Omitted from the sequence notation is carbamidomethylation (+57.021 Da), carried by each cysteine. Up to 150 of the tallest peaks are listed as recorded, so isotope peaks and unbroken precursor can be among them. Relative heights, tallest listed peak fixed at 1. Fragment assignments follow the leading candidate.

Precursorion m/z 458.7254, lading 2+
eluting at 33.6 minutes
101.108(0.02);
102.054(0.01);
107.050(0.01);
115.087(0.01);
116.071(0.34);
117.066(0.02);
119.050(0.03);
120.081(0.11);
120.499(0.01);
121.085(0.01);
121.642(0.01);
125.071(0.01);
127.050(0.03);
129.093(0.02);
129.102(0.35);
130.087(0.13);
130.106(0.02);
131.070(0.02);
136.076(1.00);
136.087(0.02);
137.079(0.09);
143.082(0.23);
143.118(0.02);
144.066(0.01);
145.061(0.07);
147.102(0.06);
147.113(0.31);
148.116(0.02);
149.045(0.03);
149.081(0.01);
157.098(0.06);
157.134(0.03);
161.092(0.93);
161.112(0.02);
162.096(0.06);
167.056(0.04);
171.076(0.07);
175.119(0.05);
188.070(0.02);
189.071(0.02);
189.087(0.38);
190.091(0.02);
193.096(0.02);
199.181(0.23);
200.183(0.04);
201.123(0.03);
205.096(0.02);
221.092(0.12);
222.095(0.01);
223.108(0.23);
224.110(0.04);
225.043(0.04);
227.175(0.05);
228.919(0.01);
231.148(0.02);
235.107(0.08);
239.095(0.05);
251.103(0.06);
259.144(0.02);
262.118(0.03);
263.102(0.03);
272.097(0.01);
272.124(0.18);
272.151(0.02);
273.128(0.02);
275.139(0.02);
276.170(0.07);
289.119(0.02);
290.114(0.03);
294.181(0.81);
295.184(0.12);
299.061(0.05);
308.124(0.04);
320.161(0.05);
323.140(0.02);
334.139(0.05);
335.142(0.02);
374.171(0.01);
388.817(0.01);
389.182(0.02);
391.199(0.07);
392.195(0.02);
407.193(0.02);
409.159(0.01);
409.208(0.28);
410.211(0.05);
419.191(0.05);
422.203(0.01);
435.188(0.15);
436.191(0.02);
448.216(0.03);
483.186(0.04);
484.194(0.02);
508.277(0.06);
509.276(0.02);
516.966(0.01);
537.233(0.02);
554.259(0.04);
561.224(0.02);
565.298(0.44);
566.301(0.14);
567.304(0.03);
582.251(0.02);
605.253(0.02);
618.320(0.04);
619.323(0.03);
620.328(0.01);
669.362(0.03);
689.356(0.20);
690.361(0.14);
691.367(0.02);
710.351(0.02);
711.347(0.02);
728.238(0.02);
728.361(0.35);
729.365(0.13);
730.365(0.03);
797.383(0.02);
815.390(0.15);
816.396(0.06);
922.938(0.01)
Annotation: 101.108 imm(K), 120.081 imm(F), 121.085 imm(F)+i, 129.102 y(1)-H2O, 130.087 y(1)-NH3, 130.106 y(1)-H2O+i, 136.076 imm(Y), 137.079 imm(Y)+i, 147.113 y(1), 148.116 y(1)+i, 157.098 GV internal, 161.092 a(2), 162.096 a(2)+i, 171.076 b(2)-H2O, 189.087 b(2), 190.091 b(2)+i, 193.096 YG-CO internal, 221.092 YG internal, 222.095 YG internal+i, 223.108 SY-CO internal, 224.110 SY-CO internal+i, 235.107 DF-CO internal, 251.103 SY internal, 263.102 DF internal, 272.124 GVD internal, 273.128 GVD internal+i, 276.170 y(2)-H2O, 290.114 SYG-H2O internal, 294.181 y(2), 295.184 y(2)+i, 308.124 SYG internal, 320.161 YGV internal, 334.139 b(3)-H2O, 335.142 b(3)-H2O+i, 391.199 y(3)-H2O, 407.193 SYGV internal, 409.208 y(3), 410.211 y(3)+i, 419.191 GVDF internal, 435.188 YGVD internal, 436.191 YGVD internal+i, 508.277 y(4), 509.276 y(4)+i, 565.298 y(5), 566.301 y(5)+i, 567.304 y(5)+2i, 605.253 b(6)-H2O, 710.351 y(6)-H2O, 728.361 y(6), 729.365 y(6)+i, 730.365 y(6)+2i, 797.383 y(7)-H2O, 815.390 y(7), 816.396 y(7)+i
Matches: {"TSYGVDFK": "99%"}
Modifications: none; Mass error: +2.7 ppm; Share of listed intensity explained: 74%; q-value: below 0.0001; Protein's organism: Chlamydomonas reinhardtii

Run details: Origin (species): Chlamydomonas reinhardtii. Recorded for this sample: strain: 21gr (CC-1690, mt+); genotype: wild type; material: cilia. The digesting enzyme was trypsin. Fragmentation was carried out by HCD, with Q Exactive HF as the instrument.